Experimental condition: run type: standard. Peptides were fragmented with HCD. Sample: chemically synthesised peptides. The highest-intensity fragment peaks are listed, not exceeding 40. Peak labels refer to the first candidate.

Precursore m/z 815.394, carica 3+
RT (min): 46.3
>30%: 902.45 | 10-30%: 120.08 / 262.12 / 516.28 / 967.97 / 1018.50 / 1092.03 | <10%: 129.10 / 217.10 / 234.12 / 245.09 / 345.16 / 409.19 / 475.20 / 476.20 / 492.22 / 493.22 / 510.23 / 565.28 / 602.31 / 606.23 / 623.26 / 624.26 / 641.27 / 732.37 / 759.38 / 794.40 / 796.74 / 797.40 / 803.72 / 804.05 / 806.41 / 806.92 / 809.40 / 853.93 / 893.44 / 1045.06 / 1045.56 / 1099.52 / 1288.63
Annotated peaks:
- 516.28: y6+
- 732.37: y15++
- 853.93: y18++ +SGV
- 902.45: y19++ +P
- 967.97: y20++ +M
- 1018.50: y21++ +T
- 1092.03: y22++ +F
- 262.12: b2+ +FN
- 409.19: b3+ +F
- 510.23: b4+ +T
- 641.27: b5+ +M
- 129.10: y1-H2O+
- 893.44: y19-H2O++
- 245.09: b2-NH3+
- 492.22: b4-H2O+
- 623.26: b5-H2O+
- 234.12: a2+
- 120.08: immonium F
Peptide candidates: {"FNFTMPSGVGSGSRFLQDPAGSGK": "90%"}
Modifications: none | Chemical formula: C107H162N30O34S | Precursor neutral mass: 2443.160 Da | Residues the ladder does not order: F1-N2, S7-V9, G10-D18, P19-K24